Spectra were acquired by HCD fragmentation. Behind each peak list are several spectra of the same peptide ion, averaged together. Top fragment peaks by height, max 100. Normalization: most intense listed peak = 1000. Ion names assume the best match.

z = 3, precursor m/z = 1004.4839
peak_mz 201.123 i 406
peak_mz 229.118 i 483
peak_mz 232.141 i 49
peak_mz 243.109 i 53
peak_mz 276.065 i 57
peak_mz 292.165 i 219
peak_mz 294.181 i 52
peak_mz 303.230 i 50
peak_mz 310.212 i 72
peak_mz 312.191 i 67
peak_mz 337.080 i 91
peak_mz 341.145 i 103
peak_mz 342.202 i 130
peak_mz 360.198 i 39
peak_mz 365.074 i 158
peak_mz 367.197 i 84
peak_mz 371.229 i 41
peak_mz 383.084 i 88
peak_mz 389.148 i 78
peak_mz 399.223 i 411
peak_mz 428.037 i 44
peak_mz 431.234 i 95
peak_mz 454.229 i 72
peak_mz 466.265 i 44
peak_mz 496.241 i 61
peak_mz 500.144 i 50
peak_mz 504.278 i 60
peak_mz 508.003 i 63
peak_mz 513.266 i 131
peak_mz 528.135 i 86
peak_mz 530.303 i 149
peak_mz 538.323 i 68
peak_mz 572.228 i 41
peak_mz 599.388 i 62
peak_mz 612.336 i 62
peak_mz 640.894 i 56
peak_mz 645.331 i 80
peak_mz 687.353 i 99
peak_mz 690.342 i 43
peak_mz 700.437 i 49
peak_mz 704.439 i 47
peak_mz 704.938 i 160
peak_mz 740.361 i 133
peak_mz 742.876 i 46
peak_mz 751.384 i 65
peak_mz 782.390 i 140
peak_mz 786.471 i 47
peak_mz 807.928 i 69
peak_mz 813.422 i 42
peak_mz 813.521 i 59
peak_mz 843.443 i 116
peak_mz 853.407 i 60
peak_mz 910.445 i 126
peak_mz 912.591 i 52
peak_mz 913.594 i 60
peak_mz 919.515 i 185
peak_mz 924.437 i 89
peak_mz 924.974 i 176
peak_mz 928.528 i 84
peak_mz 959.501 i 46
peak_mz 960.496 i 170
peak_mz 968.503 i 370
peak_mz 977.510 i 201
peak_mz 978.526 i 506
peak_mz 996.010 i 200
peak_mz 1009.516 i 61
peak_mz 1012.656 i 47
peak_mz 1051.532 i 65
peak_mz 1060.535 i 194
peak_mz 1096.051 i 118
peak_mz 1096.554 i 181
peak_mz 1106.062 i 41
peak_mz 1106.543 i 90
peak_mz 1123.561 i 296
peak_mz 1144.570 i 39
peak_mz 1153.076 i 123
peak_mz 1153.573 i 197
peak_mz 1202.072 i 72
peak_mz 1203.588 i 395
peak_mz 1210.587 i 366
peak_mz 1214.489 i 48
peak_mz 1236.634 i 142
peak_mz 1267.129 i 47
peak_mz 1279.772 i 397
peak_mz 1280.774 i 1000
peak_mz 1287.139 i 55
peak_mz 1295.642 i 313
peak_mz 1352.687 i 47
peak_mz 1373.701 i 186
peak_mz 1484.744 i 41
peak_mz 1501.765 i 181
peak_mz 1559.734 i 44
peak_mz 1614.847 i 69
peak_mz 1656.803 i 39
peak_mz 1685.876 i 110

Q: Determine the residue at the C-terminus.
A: Arginine (R)

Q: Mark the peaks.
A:
a2+	201.123
b2+	229.118
y2+	232.141
b3+	342.202
y3+	360.198
a4+	371.229
b4+	399.223
y4+	431.234
y5+	530.303
y6+	645.331
y12++	687.353
y13-NH3++	742.876
y13++	751.384
y7+	782.390
y14++	807.928
y15++	843.443
y8+	910.445
b9-NH3+	924.437
y9+	1009.516
y10-NH3+	1106.543
y10+	1123.561
y11+	1236.634
y12+	1373.701
y13-NH3+	1484.744
y13+	1501.765
y14+	1614.847
y15+	1685.876

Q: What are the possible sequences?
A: {"DLIGIDNAEAAY(ph)AIQHINVQHDVAQGR": "99%"}

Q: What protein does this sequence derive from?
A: 2-keto-4-pentenoate hydratase (mhpD, P77608), residues 28 to 54.

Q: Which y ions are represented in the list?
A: y2, y3, y4, y5, y6, y7, y8, y9, y10, y11, y12, y13, y14 and y15.

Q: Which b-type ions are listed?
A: b2, b3 and b4.

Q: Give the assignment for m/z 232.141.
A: Peak m/z 232.141 -> y2+: the last 2 residues (GR), charge 1+.